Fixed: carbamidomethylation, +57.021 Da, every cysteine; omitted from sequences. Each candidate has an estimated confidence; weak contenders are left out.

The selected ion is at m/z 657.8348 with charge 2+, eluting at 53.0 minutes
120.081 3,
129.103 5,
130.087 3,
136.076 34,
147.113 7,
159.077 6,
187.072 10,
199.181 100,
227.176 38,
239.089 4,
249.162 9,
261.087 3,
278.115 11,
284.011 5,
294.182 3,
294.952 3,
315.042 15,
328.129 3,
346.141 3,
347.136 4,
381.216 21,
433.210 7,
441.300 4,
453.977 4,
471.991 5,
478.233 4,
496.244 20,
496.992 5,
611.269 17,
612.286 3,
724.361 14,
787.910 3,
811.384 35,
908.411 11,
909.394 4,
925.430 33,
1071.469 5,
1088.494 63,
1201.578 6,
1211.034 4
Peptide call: ILYNSLN(deam)DSFK
Confidence in the match: 0.99
Chemical formula: C60H91N13O20
Theoretical neutral mass: 1313.6503 Da
Precursor mass error: +3.6 ppm
Explained intensity: 81%
Bonds covered: 10 of 10
Source protein: S1 RNA-binding domain-containing protein 1 (SRBD1, Q8N5C6)
Position in protein: 484-494
Taxon: Homo sapiens
Measured neutral mass: 1313.655 Da
Residues whose order the peaks leave open: none
Marked peaks:
ion	m/z
y1	147.11
y2	294.18
y3	381.22
y4	496.24
y5	611.27
y6	724.36
y7	811.38
y8	925.43
y9	1088.49
y10	1201.58
b2	227.18
y1-H2O	129.10
y1-NH3	130.09
y4-H2O	478.23
y8-NH3	908.41
y9-NH3	1071.47
a2	199.18
int YN	278.12
imm(F)	120.08
imm(Y)	136.08

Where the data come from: Organism: Homo sapiens. Peptides were generated by digestion with trypsin. The fragmentation method was HCD.